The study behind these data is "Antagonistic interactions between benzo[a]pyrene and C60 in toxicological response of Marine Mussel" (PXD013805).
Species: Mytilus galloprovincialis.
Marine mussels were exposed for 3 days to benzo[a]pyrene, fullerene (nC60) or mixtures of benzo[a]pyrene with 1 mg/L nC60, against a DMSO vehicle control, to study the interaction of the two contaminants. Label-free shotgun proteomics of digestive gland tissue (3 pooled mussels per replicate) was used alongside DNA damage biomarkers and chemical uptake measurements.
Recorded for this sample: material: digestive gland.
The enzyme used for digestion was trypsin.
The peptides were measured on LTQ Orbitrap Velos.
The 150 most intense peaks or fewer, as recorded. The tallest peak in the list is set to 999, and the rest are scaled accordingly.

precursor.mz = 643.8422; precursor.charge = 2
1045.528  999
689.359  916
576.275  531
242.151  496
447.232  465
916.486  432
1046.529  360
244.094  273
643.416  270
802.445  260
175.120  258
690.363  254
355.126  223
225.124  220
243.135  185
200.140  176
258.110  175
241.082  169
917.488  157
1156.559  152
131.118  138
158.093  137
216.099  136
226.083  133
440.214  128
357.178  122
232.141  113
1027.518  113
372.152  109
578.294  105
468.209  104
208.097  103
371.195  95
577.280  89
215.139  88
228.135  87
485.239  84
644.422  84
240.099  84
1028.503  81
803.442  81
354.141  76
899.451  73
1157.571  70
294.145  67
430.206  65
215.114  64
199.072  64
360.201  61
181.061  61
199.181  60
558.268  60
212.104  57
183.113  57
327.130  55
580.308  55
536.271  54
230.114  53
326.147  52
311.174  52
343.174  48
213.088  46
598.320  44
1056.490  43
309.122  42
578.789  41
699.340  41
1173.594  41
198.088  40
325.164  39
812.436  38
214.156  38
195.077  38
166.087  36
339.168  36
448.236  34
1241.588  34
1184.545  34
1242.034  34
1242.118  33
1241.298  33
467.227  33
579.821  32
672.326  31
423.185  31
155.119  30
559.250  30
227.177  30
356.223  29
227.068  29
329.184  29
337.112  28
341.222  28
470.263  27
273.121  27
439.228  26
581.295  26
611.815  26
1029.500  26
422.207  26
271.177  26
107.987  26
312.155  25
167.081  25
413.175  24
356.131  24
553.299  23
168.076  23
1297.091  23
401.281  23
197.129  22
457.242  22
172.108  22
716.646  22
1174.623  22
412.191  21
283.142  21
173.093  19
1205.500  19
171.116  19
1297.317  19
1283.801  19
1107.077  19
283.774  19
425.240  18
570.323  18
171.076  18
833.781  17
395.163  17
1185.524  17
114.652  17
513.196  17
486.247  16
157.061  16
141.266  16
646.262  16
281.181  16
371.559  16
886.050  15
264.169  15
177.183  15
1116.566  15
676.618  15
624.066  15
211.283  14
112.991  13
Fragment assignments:
y1-NH3: 158.093
y1: 175.120
internal SQ-H2O: 198.088
internal II-CO: 199.181
internal NI-CO: 200.140
a2: 214.156
y2-NH3: 215.114
internal IE-CO: 215.139
internal SQ: 216.099
b2-NH3: 225.124
internal EN-H2O: 226.083
internal II: 227.177
internal NI: 228.135
internal QE-CO: 230.114
y2: 232.141
internal QE-H2O: 240.099
b2: 242.151
internal IE: 243.135
internal EN: 244.094
internal QE: 258.110
internal SQG: 273.121
internal ENI-H2O: 339.168
internal NII: 341.222
y3-NH3: 343.174
internal QEN-H2O: 354.141
internal ENI: 357.178
y3: 360.201
b3: 371.195
internal QEN: 372.152
y4-NH3: 430.206
y4: 447.232
y4 13C: 448.236
a4: 457.242
b4-H2O: 467.227
b4-NH3: 468.209
internal ENII: 470.263
b4: 485.239
b4 13C: 486.247
y5-H2O: 558.268
y5-NH3: 559.250
a5: 570.323
y5: 576.275
y5 13C: 577.280
y10-H2O 2+: 578.294
b5-H2O: 580.308
b5-NH3: 581.295
b5: 598.320
y6-NH3: 672.326
y6: 689.359
y6 13C: 690.363
y7: 802.445
y7 13C: 803.442
y8-NH3: 899.451
y8: 916.486
y8 13C: 917.488
y9-H2O: 1027.518
y9-NH3: 1028.503
y9-NH3 13C: 1029.500
y9: 1045.528
y9 13C: 1046.529
y10-NH3: 1156.559
y10-NH3 13C: 1157.571
y10: 1173.594
Peptide: IQENIIESQGR [0.99]
Modified residues: none; Calculated mass: 1285.6626 Da; Error: +5.6 ppm; Intensity explained: 74%; Cleavages seen: 10 of 10; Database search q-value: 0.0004; Protein match: Microtubule-associated protein 1 (MGAL_10B001951, A0A8B6FCP0); Protein positions: 987-997; Taxon: Mytilus galloprovincialis